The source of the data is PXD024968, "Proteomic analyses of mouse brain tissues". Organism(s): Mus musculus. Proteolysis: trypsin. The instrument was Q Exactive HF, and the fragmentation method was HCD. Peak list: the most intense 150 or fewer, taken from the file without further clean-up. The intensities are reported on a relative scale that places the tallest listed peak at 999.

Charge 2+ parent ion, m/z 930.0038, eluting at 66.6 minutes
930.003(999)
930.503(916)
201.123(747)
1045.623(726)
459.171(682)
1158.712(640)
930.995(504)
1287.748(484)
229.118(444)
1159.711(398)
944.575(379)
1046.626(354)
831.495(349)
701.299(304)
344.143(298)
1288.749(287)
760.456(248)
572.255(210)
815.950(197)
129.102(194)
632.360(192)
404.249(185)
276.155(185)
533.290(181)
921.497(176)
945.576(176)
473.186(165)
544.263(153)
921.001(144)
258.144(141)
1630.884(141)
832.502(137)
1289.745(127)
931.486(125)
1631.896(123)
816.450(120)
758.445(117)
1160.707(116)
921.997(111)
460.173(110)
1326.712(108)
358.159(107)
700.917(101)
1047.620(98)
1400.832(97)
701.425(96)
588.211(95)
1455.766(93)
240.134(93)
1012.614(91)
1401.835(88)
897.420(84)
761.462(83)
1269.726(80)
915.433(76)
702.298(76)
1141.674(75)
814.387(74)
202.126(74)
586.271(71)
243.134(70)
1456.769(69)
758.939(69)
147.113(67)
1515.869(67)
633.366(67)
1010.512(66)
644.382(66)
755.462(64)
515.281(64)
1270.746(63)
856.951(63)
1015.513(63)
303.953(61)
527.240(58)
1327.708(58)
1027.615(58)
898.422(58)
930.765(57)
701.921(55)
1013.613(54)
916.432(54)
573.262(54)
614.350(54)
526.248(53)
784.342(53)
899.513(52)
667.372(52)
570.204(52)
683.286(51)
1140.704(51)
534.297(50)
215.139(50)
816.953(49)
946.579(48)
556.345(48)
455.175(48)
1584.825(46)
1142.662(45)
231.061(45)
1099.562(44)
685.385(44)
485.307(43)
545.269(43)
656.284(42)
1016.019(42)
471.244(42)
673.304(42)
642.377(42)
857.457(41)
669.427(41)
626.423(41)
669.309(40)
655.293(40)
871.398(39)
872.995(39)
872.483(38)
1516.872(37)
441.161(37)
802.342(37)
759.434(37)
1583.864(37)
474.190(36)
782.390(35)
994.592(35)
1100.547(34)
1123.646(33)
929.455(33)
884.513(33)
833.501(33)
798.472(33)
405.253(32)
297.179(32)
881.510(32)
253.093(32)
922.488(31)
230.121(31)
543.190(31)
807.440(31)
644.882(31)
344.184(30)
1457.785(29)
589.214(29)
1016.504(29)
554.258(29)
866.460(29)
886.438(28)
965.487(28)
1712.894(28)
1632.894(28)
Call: DIDDLELTLAKVEKEK - high
PTMs: none
Precursor error: -0.3 ppm
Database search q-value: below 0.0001
Residues whose order the peaks leave open: none
Peak annotations:
  129.102 y1-H2O
  147.113 y1
  201.123 a2
  202.126 a2 isotope
  215.139 int LT
  229.118 b2
  230.121 b2 isotope
  231.061 int DD
  243.134 int LE
  258.144 y2-H2O
  276.155 y2
  344.143 b3
  358.159 int DLE
  404.249 y3
  405.253 y3 isotope
  441.161 b4-H2O
  459.171 b4
  460.173 b4 isotope
  471.244 int DLEL
  473.186 int DDLE
  474.190 int DDLE isotope
  485.307 int KVEK
  515.281 y4-H2O
  533.290 y4
  534.297 y4 isotope
  544.263 a5
  545.269 a5 isotope
  572.255 b5
  573.262 b5 isotope
  614.350 y5-H2O
  632.360 y5
  633.366 y5 isotope
  644.382 y11²⁺
  644.882 y11²⁺ isotope
  673.304 a6
  683.286 b6-H2O
  700.917 y12²⁺
  701.299 b6
  701.425 y12²⁺ isotope
  701.921 y12²⁺ 2nd isotope
  702.298 b6 isotope
  758.445 y13²⁺
  760.456 y6
  761.462 y6 isotope
  807.440 y14-NH3²⁺
  814.387 b7
  815.950 y14²⁺
  816.450 y14²⁺ isotope
  816.953 y14²⁺ 2nd isotope
  831.495 y7
  832.502 y7 isotope
  833.501 y7 2nd isotope
  856.951 b15²⁺
  857.457 b15²⁺ isotope
  872.483 y15²⁺
  897.420 b8-H2O
  898.422 b8-H2O isotope
  915.433 b8
  916.432 b8 isotope
  921.001 p-H2O²⁺
  921.497 p-H2O²⁺ isotope
  921.997 p-H2O²⁺ 2nd isotope
  930.003 p²⁺
  930.503 p²⁺ isotope
  944.575 y8
  945.576 y8 isotope
  946.579 y8 2nd isotope
  1010.512 b9-H2O
  1027.615 y9-H2O
  1045.623 y9
  1046.626 y9 isotope
  1099.562 b10
  1140.704 y10-H2O
  1141.674 y10-NH3
  1158.712 y10
  1159.711 y10 isotope
  1160.707 y10 2nd isotope
  1269.726 y11-H2O
  1287.748 y11
  1288.749 y11 isotope
  1289.745 y11 2nd isotope
  1326.712 b12
  1327.708 b12 isotope
  1400.832 y12
  1401.835 y12 isotope
  1455.766 b13
  1456.769 b13 isotope
  1457.785 b13 2nd isotope
  1515.869 y13
  1516.872 y13 isotope
  1583.864 b14
  1630.884 y14
  1631.896 y14 isotope
  1632.894 y14 2nd isotope
  1712.894 b15